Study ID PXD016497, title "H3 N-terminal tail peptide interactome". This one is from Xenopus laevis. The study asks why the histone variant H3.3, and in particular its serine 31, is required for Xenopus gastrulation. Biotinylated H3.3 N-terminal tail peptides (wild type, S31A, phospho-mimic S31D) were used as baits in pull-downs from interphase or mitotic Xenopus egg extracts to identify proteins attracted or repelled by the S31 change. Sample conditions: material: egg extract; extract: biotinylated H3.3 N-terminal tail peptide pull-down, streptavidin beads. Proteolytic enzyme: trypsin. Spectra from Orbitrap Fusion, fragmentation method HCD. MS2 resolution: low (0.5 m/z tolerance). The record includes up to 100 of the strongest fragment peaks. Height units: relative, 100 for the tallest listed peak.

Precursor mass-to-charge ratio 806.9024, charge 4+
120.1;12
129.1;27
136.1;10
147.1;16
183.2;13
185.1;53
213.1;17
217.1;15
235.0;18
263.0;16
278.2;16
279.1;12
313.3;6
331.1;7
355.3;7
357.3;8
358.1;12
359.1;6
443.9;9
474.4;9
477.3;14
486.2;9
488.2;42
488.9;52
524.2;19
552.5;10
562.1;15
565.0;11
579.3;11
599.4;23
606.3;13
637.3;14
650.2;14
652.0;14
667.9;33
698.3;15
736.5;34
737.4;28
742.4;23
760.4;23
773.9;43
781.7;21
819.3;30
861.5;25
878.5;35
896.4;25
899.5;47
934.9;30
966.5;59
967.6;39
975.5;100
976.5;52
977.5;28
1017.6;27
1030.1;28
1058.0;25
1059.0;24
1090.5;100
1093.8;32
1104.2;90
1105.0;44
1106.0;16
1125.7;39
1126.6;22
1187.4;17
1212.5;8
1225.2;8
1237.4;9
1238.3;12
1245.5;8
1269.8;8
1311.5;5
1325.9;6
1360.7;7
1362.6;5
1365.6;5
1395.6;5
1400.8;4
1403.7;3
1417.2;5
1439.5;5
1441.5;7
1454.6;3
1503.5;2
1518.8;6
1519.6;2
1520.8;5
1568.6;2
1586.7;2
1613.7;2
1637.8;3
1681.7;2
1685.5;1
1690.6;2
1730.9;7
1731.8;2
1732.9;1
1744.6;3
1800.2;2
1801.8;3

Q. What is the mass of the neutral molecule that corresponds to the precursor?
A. The value is 3223.580 Da, the product of (m/z − 1.00728) and 4.

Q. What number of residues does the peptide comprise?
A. Length: 28 residues.

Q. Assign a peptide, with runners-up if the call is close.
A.
1. M(ox)AERAEDFPNLFRQVQTEAPGSPIFVMK - 99%

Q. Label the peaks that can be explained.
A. 1090.5 = b(18)++, 975.5 = y(9), 966.5 = b(8), 976.5 = y(9) iso1, 488.2 = y(9)++, 1125.7 = b(19)++, 967.6 = b(8) iso1, 878.5 = y(8), 819.3 = b(7), 129.1 = y(1)-H2O, 861.5 = b(14)++ or y(8)-NH3, 524.2 = y(4), 147.1 = y(1), 263.0 = y(4)++, 278.2 = y(2), 637.3 = y(5), 120.1 = immonium F, 486.2 = b(4)-H2O, 1325.9 = y(23)++, 1439.5 = y(25)++

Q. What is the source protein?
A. acetyl-CoA carboxylase (LOC108715603, A0A1L8HZX3), residues 426 to 453.

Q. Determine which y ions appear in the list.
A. y1, y2, y4, y5, y8, y9, y23 and y25.